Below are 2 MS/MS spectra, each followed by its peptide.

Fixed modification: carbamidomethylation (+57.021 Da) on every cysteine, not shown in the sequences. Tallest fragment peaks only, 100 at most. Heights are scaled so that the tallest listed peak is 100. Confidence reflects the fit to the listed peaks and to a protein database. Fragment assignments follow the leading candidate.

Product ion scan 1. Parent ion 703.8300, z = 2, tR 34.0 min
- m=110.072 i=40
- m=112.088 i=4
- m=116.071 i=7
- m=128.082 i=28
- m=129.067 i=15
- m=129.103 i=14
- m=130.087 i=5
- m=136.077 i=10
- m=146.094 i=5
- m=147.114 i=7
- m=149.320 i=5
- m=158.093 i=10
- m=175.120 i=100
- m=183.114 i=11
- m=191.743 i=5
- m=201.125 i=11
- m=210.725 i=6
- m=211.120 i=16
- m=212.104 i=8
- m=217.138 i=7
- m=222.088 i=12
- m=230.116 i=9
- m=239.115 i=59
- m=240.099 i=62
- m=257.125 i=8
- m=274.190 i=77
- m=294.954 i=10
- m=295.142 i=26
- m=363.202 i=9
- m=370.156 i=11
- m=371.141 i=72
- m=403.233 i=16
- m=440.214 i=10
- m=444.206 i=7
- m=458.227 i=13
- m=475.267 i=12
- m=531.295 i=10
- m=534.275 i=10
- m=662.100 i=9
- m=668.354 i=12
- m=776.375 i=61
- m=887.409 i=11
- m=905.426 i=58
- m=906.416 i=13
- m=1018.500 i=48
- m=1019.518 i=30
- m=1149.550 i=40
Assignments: y1 (175.12); y2 (274.19); y3 (403.23); y4 (534.28); y6 (776.38); y7 (905.43); y8 (1018.50); y9 (1149.55); b2 (257.13); y1-17 (158.09); y7-18 (887.41); y7-18^2+ (444.21); b2-18 (239.12); b2-17 (240.10); b3-18 (370.16); b3-17 (371.14); immonium R-17 (112.09)
Sequences that fit:
1. QQMLENQMEVR via the M+1 peak 0.90
PTMs: none

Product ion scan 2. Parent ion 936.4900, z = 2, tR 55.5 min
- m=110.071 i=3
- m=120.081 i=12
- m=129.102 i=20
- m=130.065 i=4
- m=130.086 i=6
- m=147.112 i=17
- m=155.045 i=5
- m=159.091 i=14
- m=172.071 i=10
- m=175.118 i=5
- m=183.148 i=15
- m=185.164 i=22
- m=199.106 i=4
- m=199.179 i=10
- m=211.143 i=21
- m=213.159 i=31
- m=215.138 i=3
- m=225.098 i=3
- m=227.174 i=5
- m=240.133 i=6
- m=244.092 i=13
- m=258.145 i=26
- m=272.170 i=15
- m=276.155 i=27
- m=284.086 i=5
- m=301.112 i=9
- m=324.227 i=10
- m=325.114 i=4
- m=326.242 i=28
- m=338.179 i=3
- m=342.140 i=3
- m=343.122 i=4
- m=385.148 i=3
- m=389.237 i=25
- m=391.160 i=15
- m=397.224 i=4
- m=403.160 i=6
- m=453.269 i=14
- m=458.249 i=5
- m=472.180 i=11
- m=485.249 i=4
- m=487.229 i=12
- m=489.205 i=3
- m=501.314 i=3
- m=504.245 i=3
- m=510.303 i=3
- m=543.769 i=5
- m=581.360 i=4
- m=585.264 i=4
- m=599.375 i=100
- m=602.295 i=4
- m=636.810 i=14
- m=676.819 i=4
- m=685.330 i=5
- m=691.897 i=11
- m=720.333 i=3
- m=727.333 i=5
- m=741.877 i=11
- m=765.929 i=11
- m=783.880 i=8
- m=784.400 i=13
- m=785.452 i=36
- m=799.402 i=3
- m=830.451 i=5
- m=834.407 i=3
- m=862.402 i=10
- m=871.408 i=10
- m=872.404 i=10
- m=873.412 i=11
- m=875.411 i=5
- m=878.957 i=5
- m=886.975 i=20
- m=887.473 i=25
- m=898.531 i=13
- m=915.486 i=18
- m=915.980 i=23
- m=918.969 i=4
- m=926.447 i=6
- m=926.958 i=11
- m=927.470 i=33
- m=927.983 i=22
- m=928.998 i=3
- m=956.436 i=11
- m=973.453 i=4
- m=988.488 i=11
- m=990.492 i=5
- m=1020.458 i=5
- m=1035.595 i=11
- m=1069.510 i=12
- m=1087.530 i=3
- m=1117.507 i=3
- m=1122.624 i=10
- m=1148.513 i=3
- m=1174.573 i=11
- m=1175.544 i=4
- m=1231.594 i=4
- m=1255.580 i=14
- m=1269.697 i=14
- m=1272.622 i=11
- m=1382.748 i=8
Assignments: y1 (147.11); y2 (276.16); y3 (389.24); y5 (599.38); y6 (785.45); y7 (898.53); y8 (1035.60); y9 (1122.62); y10 (1269.70); y11^2+ (691.90); y14^2+ (886.98); b3 (343.12); y1-18 (129.10); y1-17 (130.09); y2-18 (258.15); y5-18 (581.36); b3-18 (325.11); b4-18 (472.18); b5-18 (585.26); b9-18 (1069.51); b10-18 (1255.58); b11-18^2+ (676.82); precursor-18^2+ (927.47); internal PL-28 (183.15); internal LI-28 (199.18); internal PL (211.14); internal SH (225.10); internal LI (227.17); internal NE (244.09); internal PLI (324.23); internal SHL (338.18); internal NEF (391.16); internal LWP (397.22); internal PLIE (453.27); internal LFSH (485.25); internal NEFL (504.25); internal LWPL (510.30); immonium H (110.07); immonium F (120.08); immonium W (159.09); y14^2+ iso1 (887.47)
Sequences that fit:
1. (+42.01)-GNEFLFSHLWPLIEK 0.99
PTMs: acetylation on the N-terminus
Precursor mass error: +2.0 ppm

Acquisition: The sample is from Homo sapiens. The sample was digested using trypsin. Fragmentation used: HCD.